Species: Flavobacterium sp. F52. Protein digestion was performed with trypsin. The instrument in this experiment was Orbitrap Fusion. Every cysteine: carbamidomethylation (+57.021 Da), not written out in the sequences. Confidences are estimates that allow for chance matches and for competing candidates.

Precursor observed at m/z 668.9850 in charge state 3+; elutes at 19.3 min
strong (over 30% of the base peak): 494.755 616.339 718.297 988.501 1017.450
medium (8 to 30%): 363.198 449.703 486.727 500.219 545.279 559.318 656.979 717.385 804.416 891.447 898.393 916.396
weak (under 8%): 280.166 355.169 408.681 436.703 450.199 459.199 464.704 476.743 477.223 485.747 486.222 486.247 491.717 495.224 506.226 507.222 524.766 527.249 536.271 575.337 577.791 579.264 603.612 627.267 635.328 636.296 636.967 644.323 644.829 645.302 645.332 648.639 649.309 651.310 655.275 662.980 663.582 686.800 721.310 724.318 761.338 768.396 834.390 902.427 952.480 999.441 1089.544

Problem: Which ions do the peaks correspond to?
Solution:
  494.755 y10++
  718.297 b6+
  1017.450 b9+
  616.339 y6+
  988.501 y10+
  500.219 b9-H2O++
  559.318 y5+
  804.416 y8+
  545.279 y11++
  717.385 y7+
  916.396 b8+
  449.703 b8-H2O++
  891.447 y9+
  898.393 b8-H2O+
  363.198 y3+
  506.226 b4+
  999.441 b9-H2O+
  486.247 y10-NH3++
  536.271 y11-H2O++
  485.747 y10-H2O++
  450.199 b8-NH3++
  662.980 precursor-H2O+++
  644.829 y13++ isotope
  1089.544 y11+
  635.328 y13-H2O++
  280.166 y5++
  686.800 b13-NH3++
  644.323 y13++

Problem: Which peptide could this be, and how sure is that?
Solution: {"KFDDPDPTTPSSTGPVSTR": "99%"}

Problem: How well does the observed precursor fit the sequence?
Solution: The computed m/z is 668.9885; the error is therefore -5.2 ppm.

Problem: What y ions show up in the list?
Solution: y3, y5, y6, y7, y8, y9, y10, y11 and y13.

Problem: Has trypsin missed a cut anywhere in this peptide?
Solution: 1 missed, following K1.

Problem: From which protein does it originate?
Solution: SusD family protein (BB050_03230, A0AAC9D2B5, Flavobacterium anhuiense), residues 414 to 432.